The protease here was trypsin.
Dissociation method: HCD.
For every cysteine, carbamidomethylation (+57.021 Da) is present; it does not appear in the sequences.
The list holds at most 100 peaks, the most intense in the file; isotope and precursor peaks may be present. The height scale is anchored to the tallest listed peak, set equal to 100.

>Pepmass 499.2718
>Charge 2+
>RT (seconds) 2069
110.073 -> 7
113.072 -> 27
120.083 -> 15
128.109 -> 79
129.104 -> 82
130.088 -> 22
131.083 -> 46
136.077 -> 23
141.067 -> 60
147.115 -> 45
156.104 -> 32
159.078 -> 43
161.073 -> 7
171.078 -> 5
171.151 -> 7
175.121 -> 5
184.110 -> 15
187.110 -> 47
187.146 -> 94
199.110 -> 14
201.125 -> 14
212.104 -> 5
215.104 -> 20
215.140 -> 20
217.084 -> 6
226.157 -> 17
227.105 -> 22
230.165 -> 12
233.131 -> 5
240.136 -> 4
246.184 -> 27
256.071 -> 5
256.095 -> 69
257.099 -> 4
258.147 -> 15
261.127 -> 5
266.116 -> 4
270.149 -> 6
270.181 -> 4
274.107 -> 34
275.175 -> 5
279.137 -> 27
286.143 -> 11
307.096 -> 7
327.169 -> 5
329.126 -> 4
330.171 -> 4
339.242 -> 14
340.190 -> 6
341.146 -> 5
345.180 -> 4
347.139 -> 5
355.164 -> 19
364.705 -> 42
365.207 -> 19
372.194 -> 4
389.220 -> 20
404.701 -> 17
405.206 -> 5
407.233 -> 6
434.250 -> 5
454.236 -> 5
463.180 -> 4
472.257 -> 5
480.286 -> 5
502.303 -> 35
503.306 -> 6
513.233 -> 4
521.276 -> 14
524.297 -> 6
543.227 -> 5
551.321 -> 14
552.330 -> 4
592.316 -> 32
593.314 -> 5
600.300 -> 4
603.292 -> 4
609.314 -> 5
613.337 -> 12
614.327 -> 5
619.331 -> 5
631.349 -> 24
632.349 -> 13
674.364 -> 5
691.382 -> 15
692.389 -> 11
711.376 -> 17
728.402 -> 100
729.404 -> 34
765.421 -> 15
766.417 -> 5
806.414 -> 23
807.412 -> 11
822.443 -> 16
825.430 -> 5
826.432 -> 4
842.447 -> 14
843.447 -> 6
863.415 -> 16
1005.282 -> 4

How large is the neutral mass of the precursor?
996.529 Da, the result of (m/z minus 1.00728) times 2.

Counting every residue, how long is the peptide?
8 residues in total.

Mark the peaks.
147.115 y1
275.175 y2
389.220 y3
502.303 y4
631.349 y5
728.402 y6
364.705 y6^2
842.447 y7
156.104 b1
270.149 b2
129.104 y1-18
130.088 y1-17
258.147 y2-17
372.194 y3-17
613.337 y5-18
614.327 y5-17
711.376 y6-17
128.109 a1
340.190 int PEL
454.236 int NPEL
365.207 y6^2 13C
503.306 y4 13C
632.349 y5 13C
729.404 y6 13C
843.447 y7 13C

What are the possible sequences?
(ac)-INPELNQK, near certain